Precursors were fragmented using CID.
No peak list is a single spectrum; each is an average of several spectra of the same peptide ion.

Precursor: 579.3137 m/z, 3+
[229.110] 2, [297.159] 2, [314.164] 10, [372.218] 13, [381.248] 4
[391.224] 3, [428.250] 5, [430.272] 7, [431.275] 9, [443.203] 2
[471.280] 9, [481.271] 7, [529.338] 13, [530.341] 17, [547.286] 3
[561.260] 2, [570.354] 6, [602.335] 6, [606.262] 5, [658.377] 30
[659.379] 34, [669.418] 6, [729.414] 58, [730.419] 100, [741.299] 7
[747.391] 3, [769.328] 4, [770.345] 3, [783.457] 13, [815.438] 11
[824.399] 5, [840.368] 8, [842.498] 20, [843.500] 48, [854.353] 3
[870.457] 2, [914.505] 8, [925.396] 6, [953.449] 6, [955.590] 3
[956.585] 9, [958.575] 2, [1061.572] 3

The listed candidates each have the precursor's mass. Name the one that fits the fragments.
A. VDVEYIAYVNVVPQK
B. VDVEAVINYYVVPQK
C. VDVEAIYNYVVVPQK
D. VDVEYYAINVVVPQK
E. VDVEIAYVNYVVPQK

Answer: D (VDVEYYAINVVVPQK).

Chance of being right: 0.99
Ions assigned: {"y7": 783.46, "y3": 372.22, "b3": 314.16, "y4": 471.28, "b7": 840.37, "y6": 669.42, "b8": 953.45, "y5": 570.35, "b5": 606.26, "b6": 769.33, "b4": 443.20}